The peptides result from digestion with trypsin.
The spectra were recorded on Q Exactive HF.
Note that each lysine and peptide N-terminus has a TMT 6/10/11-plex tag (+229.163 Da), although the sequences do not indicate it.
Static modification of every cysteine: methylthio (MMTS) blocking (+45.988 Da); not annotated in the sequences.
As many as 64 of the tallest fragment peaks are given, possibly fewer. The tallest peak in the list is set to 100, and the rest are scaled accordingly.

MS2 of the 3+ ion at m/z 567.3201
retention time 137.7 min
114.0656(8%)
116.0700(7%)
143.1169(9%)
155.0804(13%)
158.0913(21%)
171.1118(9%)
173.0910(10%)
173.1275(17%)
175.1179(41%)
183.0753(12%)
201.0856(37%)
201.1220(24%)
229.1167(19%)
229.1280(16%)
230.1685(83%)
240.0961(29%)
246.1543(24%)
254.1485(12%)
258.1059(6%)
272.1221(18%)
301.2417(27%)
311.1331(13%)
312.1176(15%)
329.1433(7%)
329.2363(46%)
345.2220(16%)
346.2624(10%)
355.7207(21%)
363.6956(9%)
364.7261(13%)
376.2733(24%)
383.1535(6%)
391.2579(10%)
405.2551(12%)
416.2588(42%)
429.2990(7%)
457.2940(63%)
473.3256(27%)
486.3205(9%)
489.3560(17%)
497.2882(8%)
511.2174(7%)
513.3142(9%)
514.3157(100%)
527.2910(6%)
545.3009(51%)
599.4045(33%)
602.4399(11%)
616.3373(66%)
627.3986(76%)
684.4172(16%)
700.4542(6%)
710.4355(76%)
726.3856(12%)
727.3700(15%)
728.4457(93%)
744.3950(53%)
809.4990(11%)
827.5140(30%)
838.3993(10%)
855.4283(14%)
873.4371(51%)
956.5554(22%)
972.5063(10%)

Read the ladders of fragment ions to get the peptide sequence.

Precursor neutral mass is 1698.938 Da (m/z 567.3201, charge state 3+).

The y ladder begins at 19.018 (water plus a proton) and is read from the C-terminus:
y1 175.1179: +156.1001 = R
y2 246.1543: +71.0364 = A
y3 345.2220: +99.0677 = V
y4 416.2588: +71.0368 = A
y5 545.3009: +129.0421 = E
y6 616.3373: +71.0364 = A
y7 744.3950: +128.0577 = Q
y8 873.4371: +129.0421 = E
y9 972.5063: +99.0692 = V
Difference between MH+ and the last y ion: 727.44 = an unread stretch

b-ion ladder, read starting at the N-terminus, from a single proton (1.007):
b1 329.2363: +328.2290 = V with the terminal +229.16
b2 457.2940: +128.0577 = Q
b3 514.3157: +57.0217 = G
b4 627.3986: +113.0829 = L/I
b5 728.4457: +101.0471 = T
b6 827.5140: +99.0683 = V
b7 956.5554: +129.0414 = E

VQGLTVEQAEAVAR matches; calculated mass 1698.947 Da. Telling L from I takes more than these masses.

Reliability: 0.99
Fragment annotation:
- int. GL-28, 143.1169
- y1-17, 158.0913
- int. GL, 171.1118
- int. AE-28, 173.0910
- int. TV-28, 173.1275
- y1, 175.1179
- int. AE-18, 183.0753
- int. AE, 201.0856
- int. TV, 201.1220
- int. VE, 229.1167
- y2-17, 229.1280
- whole tag, 230.1685
- int. EQ-18, 240.0961
- y2, 246.1543
- int. EQ, 258.1059
- int. AEA, 272.1221
- a1, 301.2417
- int. EQA-18, 311.1331
- int. EQA, 329.1433
- b1, 329.2363
- y3, 345.2220
- y7-18^2, 363.6956
- y4, 416.2588
- a2, 429.2990
- b2, 457.2940
- a3, 486.3205
- b3-17, 497.2882
- b3, 514.3157
- y5-18, 527.2910
- y5, 545.3009
- a4, 599.4045
- y6, 616.3373
- b4, 627.3986
- a5, 700.4542
- b5-18, 710.4355
- y7-18, 726.3856
- y7-17, 727.3700
- b5, 728.4457
- y7, 744.3950
- b6-18, 809.4990
- b6, 827.5140
- y8-18, 855.4283
- y8, 873.4371
- b7, 956.5554
- y9, 972.5063